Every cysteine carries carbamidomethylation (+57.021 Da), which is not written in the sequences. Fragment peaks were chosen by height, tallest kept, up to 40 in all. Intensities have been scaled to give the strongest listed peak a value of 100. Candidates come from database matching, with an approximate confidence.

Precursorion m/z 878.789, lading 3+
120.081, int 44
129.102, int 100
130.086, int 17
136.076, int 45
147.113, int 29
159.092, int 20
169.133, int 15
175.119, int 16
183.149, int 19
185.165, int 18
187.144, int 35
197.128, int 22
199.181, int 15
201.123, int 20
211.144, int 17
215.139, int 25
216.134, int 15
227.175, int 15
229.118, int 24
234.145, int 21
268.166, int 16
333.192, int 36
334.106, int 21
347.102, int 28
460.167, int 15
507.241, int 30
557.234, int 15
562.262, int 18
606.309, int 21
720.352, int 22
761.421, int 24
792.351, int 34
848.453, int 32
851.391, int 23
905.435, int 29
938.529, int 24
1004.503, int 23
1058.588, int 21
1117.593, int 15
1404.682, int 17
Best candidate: KLYADAVSPLCGEILVLTENDWK
Posterior probability: 0.99
PTMs: only the fixed ones | Molecular formula: C119H188N28O37S | Calculated mass: 2633.3411 Da | Bond coverage: 11 of 22 | Source protein: EF-hand domain-containing protein (TDE_2178, Q73KN9) | Neutral mass: 2633.345 Da | Residues whose order the peaks leave open: K1-V7, P9-L10, C11-E13, T18-E19, N20-D21
Assignments:
129.102,y1-H2O+
130.086,y1-NH3+
136.076,imm(Y)
147.113,y1+
159.092,imm(W)
333.192,y2+
347.102,CGE internal
460.167,TEND internal
562.262,y4+
761.421,b7+
792.351,y6+
848.453,b8+
905.435,y7+
1004.503,y8+
1058.588,b10+
1117.593,y9+
1404.682,b13+

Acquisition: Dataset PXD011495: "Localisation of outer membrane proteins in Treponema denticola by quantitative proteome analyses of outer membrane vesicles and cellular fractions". The sample under study is from Treponema denticola ATCC 35405. Sample details: strain: ATCC 35405. Protein digestion was performed with trypsin. The peptides were measured on Q Exactive.